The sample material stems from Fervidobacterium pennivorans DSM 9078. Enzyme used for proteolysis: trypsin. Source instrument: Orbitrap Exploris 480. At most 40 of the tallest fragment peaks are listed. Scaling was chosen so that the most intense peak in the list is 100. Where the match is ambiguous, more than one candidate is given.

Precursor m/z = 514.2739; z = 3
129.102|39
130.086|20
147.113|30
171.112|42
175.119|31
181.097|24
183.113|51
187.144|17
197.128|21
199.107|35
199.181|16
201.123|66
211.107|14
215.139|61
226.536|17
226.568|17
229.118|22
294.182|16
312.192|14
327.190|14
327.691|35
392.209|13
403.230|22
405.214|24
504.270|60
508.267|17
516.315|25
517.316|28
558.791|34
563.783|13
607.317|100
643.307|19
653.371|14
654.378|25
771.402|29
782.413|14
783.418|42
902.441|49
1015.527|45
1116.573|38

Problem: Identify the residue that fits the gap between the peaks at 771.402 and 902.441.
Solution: The separation is 131.039, consistent with methionine (M) at residue mass 131.040.

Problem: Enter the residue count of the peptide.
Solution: Peptide length = 13 residues.

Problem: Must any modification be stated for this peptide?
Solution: No, none.

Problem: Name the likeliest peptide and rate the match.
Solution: EVVPTLMKEFGYK
Posterior probability: 99%

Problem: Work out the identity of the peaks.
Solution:
ion	m/z
y1-H2O	129.102
y1-NH3	130.086
y1	147.113
a2	201.123
b2-H2O	211.107
b2	229.118
int. PTL-H2O	294.182
int. PTL	312.192
y10³⁺	405.214
y8²⁺	508.267
y9²⁺	558.791
y10²⁺	607.317
y5	643.307
y6	771.402
y7	902.441
y8	1015.527
y9	1116.573